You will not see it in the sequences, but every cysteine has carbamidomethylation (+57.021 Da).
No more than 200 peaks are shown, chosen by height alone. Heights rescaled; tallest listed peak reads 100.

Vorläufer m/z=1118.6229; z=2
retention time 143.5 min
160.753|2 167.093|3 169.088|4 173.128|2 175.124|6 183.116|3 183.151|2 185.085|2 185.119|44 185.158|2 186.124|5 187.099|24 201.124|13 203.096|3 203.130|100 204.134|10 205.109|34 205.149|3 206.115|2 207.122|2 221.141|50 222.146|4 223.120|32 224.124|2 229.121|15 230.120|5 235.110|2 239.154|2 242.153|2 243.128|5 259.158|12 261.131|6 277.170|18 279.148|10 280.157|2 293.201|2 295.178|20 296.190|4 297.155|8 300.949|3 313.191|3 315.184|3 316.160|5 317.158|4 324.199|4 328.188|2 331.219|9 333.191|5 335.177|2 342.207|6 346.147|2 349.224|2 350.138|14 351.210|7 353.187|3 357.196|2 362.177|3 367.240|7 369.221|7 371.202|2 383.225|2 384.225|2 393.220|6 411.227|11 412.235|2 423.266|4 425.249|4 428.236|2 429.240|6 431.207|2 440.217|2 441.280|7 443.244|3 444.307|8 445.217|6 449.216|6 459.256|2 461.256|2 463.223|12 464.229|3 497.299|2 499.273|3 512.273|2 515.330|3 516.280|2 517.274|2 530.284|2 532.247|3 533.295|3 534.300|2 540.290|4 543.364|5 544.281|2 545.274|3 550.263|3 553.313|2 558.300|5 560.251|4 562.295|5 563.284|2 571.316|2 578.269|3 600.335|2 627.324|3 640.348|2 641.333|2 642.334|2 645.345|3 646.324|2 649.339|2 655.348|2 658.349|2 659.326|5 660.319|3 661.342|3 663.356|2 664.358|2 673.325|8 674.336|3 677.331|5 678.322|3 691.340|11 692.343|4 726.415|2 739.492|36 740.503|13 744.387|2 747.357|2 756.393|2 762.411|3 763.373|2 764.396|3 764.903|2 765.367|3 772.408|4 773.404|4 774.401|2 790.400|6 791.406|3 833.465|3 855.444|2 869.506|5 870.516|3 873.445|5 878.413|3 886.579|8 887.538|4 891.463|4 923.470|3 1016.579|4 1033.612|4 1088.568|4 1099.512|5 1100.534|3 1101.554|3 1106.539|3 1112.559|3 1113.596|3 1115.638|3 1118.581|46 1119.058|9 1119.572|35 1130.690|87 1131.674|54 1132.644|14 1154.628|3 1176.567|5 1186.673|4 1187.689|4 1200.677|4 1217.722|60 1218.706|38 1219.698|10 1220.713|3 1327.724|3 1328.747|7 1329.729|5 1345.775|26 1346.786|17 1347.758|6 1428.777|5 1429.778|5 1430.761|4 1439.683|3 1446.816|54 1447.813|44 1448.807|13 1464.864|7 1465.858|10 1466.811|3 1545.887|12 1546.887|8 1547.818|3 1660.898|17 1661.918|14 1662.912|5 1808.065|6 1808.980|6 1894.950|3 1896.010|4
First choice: EVLSFDVTQSPFFPVVLGVR (99%)
Modified residues: none
Monoisotopic mass: 2235.1940 Da
Error: +16.7 ppm
Protein: Retrotransposon-derived protein PEG10 (PEG10, Q86TG7)
Protein's organism: Homo sapiens
Order not shown by the fragments: E1-V2, P14-V15, G18-V19
Labelled peaks: 1130.690: y10, 1217.722: y11, 1446.816: y13, 1447.813: y13 M+1, 739.492: y7, 1345.775: y12, 1660.898: y15, 1346.786: y12 M+1, 229.121: b2, 350.138: int(SFD), 201.124: a2, 1448.807: y13 M+2, 463.223: int(LSFD), 1545.887: y14, 691.340: b6, 411.227: b4-H2O, 331.219: y3, 1546.887: y14 M+1, 673.325: b6-H2O, 444.307: y4, 886.579: y8, 1328.747: y12-NH3, 342.207: b3, 175.124: y1, 429.240: b4, 790.400: b7, 1429.778: y13-NH3, 543.364: y5, 558.300: b5-H2O, 873.445: b8-H2O, 772.408: b7-H2O, 1033.612: y9, 324.199: b3-H2O, 692.343: b6 M+1, 773.404: b7-H2O M+1, 891.463: b8, 1200.677: y11-NH3, 464.229: int(LSFD) M+1, 1106.539: b10, 362.177: int(FDV), 791.406: b7 M+1, 762.411: a7, 412.235: b4-H2O M+1, 774.401: b7-H2O M+2

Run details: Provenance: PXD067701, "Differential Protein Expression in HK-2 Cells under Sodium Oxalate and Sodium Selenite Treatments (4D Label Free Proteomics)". The biological material was derived from Homo sapiens. Sample details: strain: HK-2; material: cells. Proteolysis was carried out with trypsin. For these measurements the instrument was Q Exactive and fragmentation was done by HCD.